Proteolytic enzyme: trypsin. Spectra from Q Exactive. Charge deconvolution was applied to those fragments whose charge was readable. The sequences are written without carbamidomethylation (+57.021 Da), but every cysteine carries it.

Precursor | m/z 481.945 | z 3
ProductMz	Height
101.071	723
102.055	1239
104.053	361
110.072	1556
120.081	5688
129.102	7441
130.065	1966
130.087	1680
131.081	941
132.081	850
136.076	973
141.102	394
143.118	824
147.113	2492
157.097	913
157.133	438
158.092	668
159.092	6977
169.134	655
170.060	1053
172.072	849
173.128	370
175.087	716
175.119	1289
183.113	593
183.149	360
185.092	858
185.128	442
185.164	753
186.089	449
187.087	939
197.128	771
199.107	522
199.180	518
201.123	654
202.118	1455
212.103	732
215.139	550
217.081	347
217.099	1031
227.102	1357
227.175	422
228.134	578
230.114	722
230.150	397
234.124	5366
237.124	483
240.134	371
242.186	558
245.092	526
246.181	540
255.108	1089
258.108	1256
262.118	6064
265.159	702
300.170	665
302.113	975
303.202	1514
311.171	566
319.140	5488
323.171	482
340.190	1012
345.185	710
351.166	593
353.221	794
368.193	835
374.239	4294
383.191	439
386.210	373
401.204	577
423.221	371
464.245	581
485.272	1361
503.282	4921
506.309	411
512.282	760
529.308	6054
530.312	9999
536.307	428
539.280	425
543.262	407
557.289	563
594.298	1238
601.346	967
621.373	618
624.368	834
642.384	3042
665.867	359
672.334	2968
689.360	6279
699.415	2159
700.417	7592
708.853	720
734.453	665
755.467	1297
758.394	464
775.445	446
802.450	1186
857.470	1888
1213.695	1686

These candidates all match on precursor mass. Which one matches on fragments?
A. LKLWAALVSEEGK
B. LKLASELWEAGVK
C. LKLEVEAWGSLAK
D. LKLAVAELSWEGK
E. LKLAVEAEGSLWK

LKLASELWEAGVK, candidate B. b and y ion matches: 3 for A, 12 for B, 4 for C, 3 for D and 3 for E.

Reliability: very strong
Peaks accounted for:
- 102.06: E immonium
- 129.10: y1-H2O
- 130.09: y1-NH3
- 147.11: y1
- 159.09: W immonium
- 169.13: b3-H2O++
- 228.13: internal AGV
- 242.19: b2
- 246.18: y2
- 258.11: internal EAG
- 303.20: y3
- 345.19: y6++
- 374.24: y4
- 401.20: internal LASE
- 485.27: y5-H2O
- 503.28: y5
- 624.37: b6-H2O
- 642.38: b6
- 665.87: y12++
- 672.33: y6-NH3
- 689.36: y6
- 755.47: b7
- 802.45: y7